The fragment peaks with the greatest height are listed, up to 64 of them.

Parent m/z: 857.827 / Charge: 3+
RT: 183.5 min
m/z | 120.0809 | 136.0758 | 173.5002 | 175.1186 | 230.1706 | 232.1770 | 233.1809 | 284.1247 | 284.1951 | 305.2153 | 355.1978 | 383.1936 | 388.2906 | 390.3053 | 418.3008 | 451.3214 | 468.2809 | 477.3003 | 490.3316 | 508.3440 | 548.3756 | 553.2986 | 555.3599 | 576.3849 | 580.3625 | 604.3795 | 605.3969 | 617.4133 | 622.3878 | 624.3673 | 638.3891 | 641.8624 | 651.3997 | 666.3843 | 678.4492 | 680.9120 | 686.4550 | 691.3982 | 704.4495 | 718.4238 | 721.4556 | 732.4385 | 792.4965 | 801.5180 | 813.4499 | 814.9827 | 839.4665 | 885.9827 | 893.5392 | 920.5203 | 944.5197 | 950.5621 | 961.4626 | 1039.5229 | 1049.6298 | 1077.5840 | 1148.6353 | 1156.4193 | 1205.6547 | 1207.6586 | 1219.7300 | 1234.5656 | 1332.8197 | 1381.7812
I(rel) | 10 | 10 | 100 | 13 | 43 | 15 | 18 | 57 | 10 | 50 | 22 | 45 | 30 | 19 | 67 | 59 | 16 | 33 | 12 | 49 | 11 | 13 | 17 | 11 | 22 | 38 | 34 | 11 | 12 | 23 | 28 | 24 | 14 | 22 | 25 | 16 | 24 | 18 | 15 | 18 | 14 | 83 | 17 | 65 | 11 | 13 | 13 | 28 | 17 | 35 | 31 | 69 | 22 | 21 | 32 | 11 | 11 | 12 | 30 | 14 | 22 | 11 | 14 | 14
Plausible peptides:
- [TMTpro]-LWQPDAC[Carbamidomethyl]YK[TMTpro]PVGK[TMTpro]P 0.99
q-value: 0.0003; From protein: Anillin (Anln, Q8K298); Protein positions: 1108-1121; Protein's organism: Mus musculus; Measured neutral mass: 2570.459 Da; Order not shown by the fragments: P4-D5, A6-Y8, P10-V11, K13-P14
Fragment annotation:
m/z 548.3756: y2
m/z 605.3969: y3
m/z 801.5180: y5
m/z 617.4133: y6²⁺
m/z 920.5203: y11²⁺
m/z 1077.5840: y13²⁺
m/z 418.3008: b1
m/z 604.3795: b2
m/z 732.4385: b3
m/z 944.5197: b5
m/z 885.9827: b9²⁺
m/z 686.4550: y4-H2O
m/z 390.3053: a1
m/z 576.3849: a2
m/z 284.1247: PDA internal
m/z 792.4965: YK[TMTpro]PV internal
m/z 1039.5229: PDAC[Carbamidomethyl]YK[TMTpro] internal
m/z 136.0758: Imm-Y
m/z 305.2153: tag ion

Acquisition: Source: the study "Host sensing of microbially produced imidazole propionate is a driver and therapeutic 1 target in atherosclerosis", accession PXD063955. Sample species: Mus musculus. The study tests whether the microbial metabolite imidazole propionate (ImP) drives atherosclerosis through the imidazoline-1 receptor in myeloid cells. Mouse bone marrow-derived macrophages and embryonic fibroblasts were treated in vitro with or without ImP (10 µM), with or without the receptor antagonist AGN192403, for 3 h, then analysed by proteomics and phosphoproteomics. Digestion of the proteins employed trypsin. Fragment spectra were generated by HCD and measured on Orbitrap Fusion.